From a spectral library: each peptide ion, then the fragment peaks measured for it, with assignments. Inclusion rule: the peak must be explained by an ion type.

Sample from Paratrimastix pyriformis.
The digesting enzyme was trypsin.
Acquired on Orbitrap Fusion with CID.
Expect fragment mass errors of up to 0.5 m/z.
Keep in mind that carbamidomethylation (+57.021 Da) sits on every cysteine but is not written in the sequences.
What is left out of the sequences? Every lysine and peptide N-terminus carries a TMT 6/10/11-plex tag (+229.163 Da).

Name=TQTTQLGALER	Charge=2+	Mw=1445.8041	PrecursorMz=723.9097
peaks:
* 331.34 -> 16 <b1>
* 459.23 -> 12 <b2>
* 471.32 -> 12 <y4-NH3>
* 545.33 -> 22 <y5>
* 643.36 -> 12 <b4-H2O>
* 658.32 -> 12 <y6>
* 661.43 -> 19 <b4>
* 715.03 -> 100 <parent-H2O++>
* 789.51 -> 27 <b5>
* 902.59 -> 28 <b6>
* 959.57 -> 14 <b7>
* 988.47 -> 27 <y9>
* 1030.69 -> 30 <b8>
* 1116.78 -> 35 <y10>
* 1143.66 -> 10 <b9>
* 1272.92 -> 40 <b10>
Assignment confidence: 0.99